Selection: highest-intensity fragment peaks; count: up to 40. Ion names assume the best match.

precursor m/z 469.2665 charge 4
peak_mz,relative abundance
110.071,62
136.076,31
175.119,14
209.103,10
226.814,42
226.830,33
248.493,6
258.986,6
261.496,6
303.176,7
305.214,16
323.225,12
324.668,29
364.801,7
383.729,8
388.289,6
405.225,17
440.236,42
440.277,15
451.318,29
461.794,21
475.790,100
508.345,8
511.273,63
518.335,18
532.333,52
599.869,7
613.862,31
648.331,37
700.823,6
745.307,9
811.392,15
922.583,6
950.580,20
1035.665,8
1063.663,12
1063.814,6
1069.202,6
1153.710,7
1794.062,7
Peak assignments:
m/z 175.12: y1
m/z 303.18: y2
m/z 440.24: y3
m/z 511.27: y4
m/z 648.33: y5
m/z 324.67: y5++
m/z 811.39: y6
m/z 383.73: b4++
m/z 440.28: b5++
m/z 950.58: b6
m/z 475.79: b6++
m/z 1063.66: b7
m/z 532.33: b7++
m/z 613.86: b8++
m/z 922.58: a6
m/z 1035.67: a7
m/z 209.10: internal HA
m/z 110.07: immonium H
m/z 136.08: immonium Y
m/z 305.21: whole tag
Proposed peptide: (+304.21)-RAFSLAIYHAHQR
Certainty: confident, 99%
PTMs: a TMTpro tag on the N-terminus | Formula: C79[13C]7H133N25[15N]2O20 | Monoisotopic mass: 1873.0396 Da | Error: -1.4 ppm | Neutral mass: 1873.037 Da

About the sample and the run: Peptides were produced with trypsin as the protease. Spectra were acquired on Orbitrap Fusion Lumos.